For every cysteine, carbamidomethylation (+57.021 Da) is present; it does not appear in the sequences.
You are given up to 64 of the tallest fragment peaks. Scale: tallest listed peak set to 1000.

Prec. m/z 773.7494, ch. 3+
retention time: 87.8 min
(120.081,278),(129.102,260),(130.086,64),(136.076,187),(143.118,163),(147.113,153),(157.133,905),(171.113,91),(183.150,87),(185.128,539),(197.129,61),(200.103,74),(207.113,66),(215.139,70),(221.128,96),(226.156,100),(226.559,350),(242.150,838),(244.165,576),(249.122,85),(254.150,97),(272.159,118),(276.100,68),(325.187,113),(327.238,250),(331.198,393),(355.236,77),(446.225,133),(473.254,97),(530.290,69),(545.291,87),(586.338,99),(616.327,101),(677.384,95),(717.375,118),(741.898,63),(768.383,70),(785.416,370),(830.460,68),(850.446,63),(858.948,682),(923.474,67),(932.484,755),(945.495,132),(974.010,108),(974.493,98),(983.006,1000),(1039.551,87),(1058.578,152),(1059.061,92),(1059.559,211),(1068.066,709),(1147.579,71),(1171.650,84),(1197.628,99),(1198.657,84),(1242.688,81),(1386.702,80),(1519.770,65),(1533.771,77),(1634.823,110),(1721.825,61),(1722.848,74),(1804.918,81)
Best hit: ALGLTFFSERPGNVLTAVN(+0.98)SPK [high]
Mods: deamidation on N19
Calculated mass: 2318.2270 Da
Bonds covered: 16 of 21
Taxon: Fervidobacterium pennivorans
Residues whose order the peaks leave open: A1-L2, R10-V14
Annotated peaks:
imm F	120.081
y1-H2O	129.102
y1-NH3	130.086
int(LG-CO)	143.118
y1	147.113
a2	157.133
int(LG)	171.113
b2	185.128
int(LT-H2O)	197.129
int(LT)	215.139
int(TF-CO)	221.128
y2-H2O	226.156
b3	242.150
y2	244.165
int(TF)	249.122
int(GLT-H2O)	254.150
int(GLT)	272.159
a4	327.238
y3	331.198
b4	355.236
y4	446.225
y5	545.291
y6	616.327
y13++	677.384
y7	717.375
y14++	741.898
y15++	785.416
y8	830.460
y16++	858.948
y17-H2O++	923.474
y17++	932.484
y18-H2O++	974.010
y18-NH3++	974.493
y18++	983.006
y19++	1039.551
y20-H2O++	1059.061
y20-H2O++ isotope	1059.559
y20++	1068.066

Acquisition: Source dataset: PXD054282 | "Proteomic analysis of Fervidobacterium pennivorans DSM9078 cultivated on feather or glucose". This sample is of Fervidobacterium pennivorans DSM 9078 origin. Digestion was done with trypsin. Recorded on Orbitrap Exploris 480.